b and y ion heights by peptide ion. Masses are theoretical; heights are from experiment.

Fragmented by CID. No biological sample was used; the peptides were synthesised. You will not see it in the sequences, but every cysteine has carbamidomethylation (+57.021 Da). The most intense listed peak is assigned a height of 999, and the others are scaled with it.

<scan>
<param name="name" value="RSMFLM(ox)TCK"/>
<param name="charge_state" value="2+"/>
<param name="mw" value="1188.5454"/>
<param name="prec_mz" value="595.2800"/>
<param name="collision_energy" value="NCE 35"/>
<mz_values>244.140 307.143 375.181 391.688 408.191 442.212 473.713 522.249 555.227 635.333 668.311 782.369 815.379 883.416 946.419 1033.452 1043.447</mz_values>
<intensity_values>57 514 114 143 542 200 57 371 571 885 143 999 86 714 57 200 771</intensity_values>
<label>"b2" "y2" "b3" "b6^2" "y3" "b7^2" "y7^2" "b4" "y4" "b5" "y5" "b6" "y6" "b7" "y7" "y8" "b8"</label>
</scan>

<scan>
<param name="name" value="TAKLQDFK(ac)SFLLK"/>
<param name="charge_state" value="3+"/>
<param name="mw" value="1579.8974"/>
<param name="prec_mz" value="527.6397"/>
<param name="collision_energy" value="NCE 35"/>
<mz_values>173.092 260.197 301.187 304.194 329.182 373.281 389.247 402.716 414.271 462.781 487.769 520.349 542.330 584.324 604.819 607.381 640.866 657.357 661.361 704.914 717.903 740.432 777.487 804.425 924.555 974.531 1039.582</mz_values>
<intensity_values>60 100 60 20 80 100 230 250 70 430 350 240 110 40 50 999 60 330 130 799 240 160 839 90 60 20 40</intensity_values>
<label>"b2" "y2" "b3" "y5^2" "b6^2" "y3" "y6^2" "b7^2" "b4" "y7^2" "b8^2" "y4" "b5" "y9^2" "b10^2" "y5" "y10^2" "b6" "b11^2" "y11^2" "b12^2" "y12^2" "y6" "b7" "y7" "b8" "y8"</label>
</scan>

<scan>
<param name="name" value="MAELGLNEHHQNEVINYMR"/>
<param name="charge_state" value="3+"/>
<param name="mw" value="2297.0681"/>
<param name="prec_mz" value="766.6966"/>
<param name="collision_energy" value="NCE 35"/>
<mz_values>332.127 445.212 469.223 566.764 583.266 615.317 630.793 652.314 687.815 696.350 720.844 752.336 785.365 795.418 801.870 842.386 858.403 898.928 924.461 927.439 983.981 995.461 996.965 1038.504 1048.503 1084.021 1132.520 1166.562 1303.621</mz_values>
<intensity_values>120 40 10 10 70 40 40 40 100 110 110 130 30 80 100 230 50 180 50 999 450 20 20 60 280 170 30 20 30</intensity_values>
<label>"b3" "b4" "y3" "b10^2" "y4" "b6" "b11^2" "y10^2" "b12^2" "y5" "y11^2" "b13^2" "y12^2" "y6" "b14^2" "y13^2" "b8" "y14^2" "y7" "y15^2" "y16^2" "b9" "b17^2" "y8" "y17^2" "y18^2" "b10" "y9" "y10"</label>
</scan>

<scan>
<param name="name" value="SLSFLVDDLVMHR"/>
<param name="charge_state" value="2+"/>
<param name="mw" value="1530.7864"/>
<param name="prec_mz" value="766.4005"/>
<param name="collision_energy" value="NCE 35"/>
<mz_values>288.155 312.178 435.224 443.218 492.750 542.287 548.308 549.292 622.826 647.376 655.371 666.342 722.884 770.398 877.430 885.425 984.493 990.514 1089.583 1097.577 1220.623 1244.646 1331.678 1357.682</mz_values>
<intensity_values>30 90 30 410 40 220 80 130 250 60 360 490 40 110 70 999 979 60 50 350 20 80 90 80</intensity_values>
<label>"b3" "y2" "b4" "y3" "y8^2" "y4" "b5" "y9^2" "y10^2" "b6" "y5" "y11^2" "y12^2" "y6" "b8" "y7" "y8" "b9" "b10" "y9" "b11" "y10" "y11" "b12"</label>
</scan>

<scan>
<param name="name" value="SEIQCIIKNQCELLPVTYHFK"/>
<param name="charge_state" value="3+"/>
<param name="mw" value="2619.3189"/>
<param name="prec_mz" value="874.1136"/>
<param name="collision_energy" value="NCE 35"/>
<mz_values>294.181 330.166 431.240 446.240 458.225 486.763 502.782 559.324 594.303 607.814 618.255 623.845 687.829 695.351 703.860 731.339 752.350 767.890 794.420 808.892 824.911 844.423 865.434 888.959 891.472 945.501 972.518 1002.043 1004.556 1014.019 1082.058 1086.561 1095.550 1117.641 1146.087 1164.080 1202.629 1214.620 1237.614 1246.683 1267.151 1374.650 1406.714 1616.777 1729.861</mz_values>
<intensity_values>20 10 30 90 30 30 50 40 50 40 30 30 50 140 40 70 180 70 90 370 60 170 260 80 999 70 20 50 220 40 120 30 30 70 90 70 40 40 30 50 10 30 30 20 30</intensity_values>
<label>"y2" "b3" "y3" "y7^2" "b4" "b8^2" "y8^2" "y9^2" "y4" "b10^2" "b5" "y10^2" "b11^2" "y5" "y11^2" "b6" "b12^2" "y12^2" "y6" "b13^2" "y13^2" "b7" "b14^2" "y14^2" "y7" "y15^2" "b8" "y16^2" "y8" "b17^2" "y17^2" "b9" "b18^2" "y9" "y18^2" "b19^2" "y19^2" "b10" "b20^2" "y10" "y20^2" "b11" "y11" "b13" "b14"</label>
</scan>

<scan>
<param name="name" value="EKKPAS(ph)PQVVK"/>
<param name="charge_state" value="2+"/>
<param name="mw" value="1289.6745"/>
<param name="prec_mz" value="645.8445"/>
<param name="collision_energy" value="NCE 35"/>
<mz_values>246.181 258.145 345.250 369.183 386.240 404.702 409.694 453.228 483.293 517.276 523.258 554.330 570.361 572.792 581.323 721.328 737.359 808.396 818.381 905.449 946.439 1033.544 1045.508 1144.576</mz_values>
<intensity_values>90 60 40 80 140 10 50 30 30 450 30 80 470 200 809 70 60 170 20 999 30 170 90 130</intensity_values>
<label>"y2" "b2" "y3" "y6^2" "b3" "y7^2" "b7^2" "y8^2" "b4" "y9^2" "b9^2" "b5" "y5" "b10^2" "y10^2" "b6" "y6" "y7" "b7" "y8" "b8" "y9" "b9" "b10"</label>
</scan>

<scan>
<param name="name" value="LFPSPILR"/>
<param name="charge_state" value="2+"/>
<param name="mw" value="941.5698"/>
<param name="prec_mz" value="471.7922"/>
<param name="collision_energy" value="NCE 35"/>
<mz_values>261.160 341.716 415.250 498.340 585.372 682.425</mz_values>
<intensity_values>330 999 10 30 10 799</intensity_values>
<label>"b2" "y6^2" "y7^2" "y4" "y5" "y6"</label>
</scan>

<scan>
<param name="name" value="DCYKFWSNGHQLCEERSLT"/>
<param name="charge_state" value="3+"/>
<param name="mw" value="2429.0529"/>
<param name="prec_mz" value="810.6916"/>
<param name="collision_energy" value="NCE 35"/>
<mz_values>276.065 439.128 476.283 551.227 567.223 568.274 579.737 605.325 636.804 648.267 665.314 712.296 714.292 722.336 734.368 765.852 768.838 848.853 858.892 894.399 900.371 913.375 932.426 977.896 987.403 996.473 1007.483 1055.947 1078.005 1099.463 1101.446 1135.541 1156.005 1158.467 1272.600 1295.526 1329.622 1530.697</mz_values>
<intensity_values>94 94 94 35 59 47 24 223 141 282 106 541 235 235 353 470 223 47 599 505 141 141 999 47 117 517 588 35 376 59 47 317 82 71 24 71 24 12</intensity_values>
<label>"b2" "b3" "y4" "b8^2" "b4" "y9^2" "b9^2" "y5" "y10^2" "b10^2" "y11^2" "b11^2" "b5" "y12^2" "y6" "y13^2" "b12^2" "b13^2" "y14^2" "y7" "b6" "b14^2" "y15^2" "b15^2" "b7" "y16^2" "y8" "b16^2" "y17^2" "b17^2" "b8" "y9" "b18^2" "b9" "y10" "b10" "y11" "y13"</label>
</scan>

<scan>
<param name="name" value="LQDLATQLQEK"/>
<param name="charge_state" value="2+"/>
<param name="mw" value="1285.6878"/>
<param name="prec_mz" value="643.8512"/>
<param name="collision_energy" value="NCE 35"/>
<mz_values>242.150 276.155 357.177 404.214 470.261 517.298 523.280 541.298 587.309 746.404 770.404 817.441 883.488 930.525 1011.547 1045.552 1140.589</mz_values>
<intensity_values>250 60 310 140 180 240 30 170 100 679 110 699 110 240 100 999 70</intensity_values>
<label>"b2" "y2" "b3" "y3" "b4" "y4" "y9^2" "b5" "y10^2" "y6" "b7" "y7" "b8" "y8" "b9" "y9" "b10"</label>
</scan>